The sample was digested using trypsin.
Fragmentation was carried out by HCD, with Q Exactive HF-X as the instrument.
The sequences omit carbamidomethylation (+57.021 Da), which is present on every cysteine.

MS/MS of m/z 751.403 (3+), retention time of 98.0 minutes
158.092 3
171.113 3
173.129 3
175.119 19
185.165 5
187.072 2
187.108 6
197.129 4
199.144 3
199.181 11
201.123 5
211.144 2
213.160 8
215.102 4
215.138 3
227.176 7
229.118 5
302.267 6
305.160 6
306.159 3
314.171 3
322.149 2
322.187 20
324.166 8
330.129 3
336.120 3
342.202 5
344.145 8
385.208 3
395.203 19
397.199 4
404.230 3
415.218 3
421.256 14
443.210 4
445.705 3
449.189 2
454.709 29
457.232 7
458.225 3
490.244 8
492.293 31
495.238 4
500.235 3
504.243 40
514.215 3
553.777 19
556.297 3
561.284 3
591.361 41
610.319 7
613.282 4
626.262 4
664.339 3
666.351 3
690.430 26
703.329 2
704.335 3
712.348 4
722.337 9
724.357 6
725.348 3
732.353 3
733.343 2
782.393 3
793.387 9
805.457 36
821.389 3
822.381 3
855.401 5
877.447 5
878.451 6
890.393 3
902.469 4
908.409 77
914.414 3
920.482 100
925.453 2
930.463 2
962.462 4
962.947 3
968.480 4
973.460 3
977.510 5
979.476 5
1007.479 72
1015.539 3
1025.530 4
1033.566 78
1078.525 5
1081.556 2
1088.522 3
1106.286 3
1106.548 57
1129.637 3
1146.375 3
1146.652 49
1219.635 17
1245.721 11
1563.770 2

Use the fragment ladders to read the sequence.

Charge 3+ and m/z 751.403 put the neutral mass of the precursor at 2251.187 Da.

y-ion ladder, read starting at the C-terminus, from H2O plus a proton (19.018):
y1 175.119: +156.101 = R
y2 322.187: +147.068 = F
y3 421.256: +99.069 = V
y4 492.293: +71.037 = A
y5 591.361: +99.068 = V
y6 690.430: +99.069 = V
y7 805.457: +115.027 = D
y8 920.482: +115.025 = D
y9 1033.566: +113.084 = L/I
y10 1146.652: +113.086 = L/I
y11 1245.721: +99.069 = V
Taking the last y ion from MH+ leaves 1006.47 = an unassigned stretch

b ladder from the N-terminus, baseline proton = 1.007:
b2 187.108: +186.101 = maybe S + V; order not shown
b3 324.166: +137.058 = H
b4 395.203: +71.037 = A
b(n) 793.387: +398.184 = an unassigned stretch
b(n) 908.409: +115.022 = D
b(n) 1007.479: +99.070 = V
b(n) 1106.548: +99.069 = V
b(n) 1219.635: +113.087 = L/I

So far the sequence reads [186.101 Da]HA[398.184 Da]DVVLLDDVVAVFR, with masses in place of the unread parts. I and L are not distinguished.

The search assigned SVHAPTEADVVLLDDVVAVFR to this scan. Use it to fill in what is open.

The gap of 186.101 is SV, calculated 186.100.
The gap of 398.184 is PTEA, calculated 398.180.
Total: 2251.185 Da calculated, 2251.187 Da from the precursor.

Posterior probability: 99%
Fragment ions: {"158.092": "y1-NH3", "171.113": "int(VA)", "175.119": "y1", "185.165": "int(VL-CO)", "187.072": "int(AD)", "187.108": "b2", "199.144": "int(VV)", "199.181": "int(LL-CO)", "201.123": "int(LD-CO)", "213.160": "int(VL)", "215.102": "int(DV)", "227.176": "int(LL)", "229.118": "int(LD)", "305.160": "y2-NH3", "306.159": "b3-H2O", "314.171": "int(DVV)", "322.187": "y2", "324.166": "b3", "330.129": "int(DDV)", "342.202": "int(LLD)", "344.145": "int(LDD)", "385.208": "int(ADVV)", "395.203": "b4", "397.199": "b8++", "404.230": "y3-NH3", "421.256": "y3", "443.210": "int(LDDV)", "445.705": "b9-H2O++", "454.709": "b9++", "457.232": "int(LLDD)", "492.293": "y4", "495.238": "b10-H2O++", "504.243": "b10++", "514.215": "int(PTEAD)", "553.777": "b11++", "591.361": "y5", "610.319": "b12++", "613.282": "int(PTEADV)", "690.430": "y6", "704.335": "b7-H2O", "793.387": "b8", "805.457": "y7", "890.393": "b9-H2O", "902.469": "y8-H2O", "908.409": "b9", "920.482": "y8", "1007.479": "b10", "1033.566": "y9", "1106.548": "b11", "1146.652": "y10", "1219.635": "b12", "1245.721": "y11"}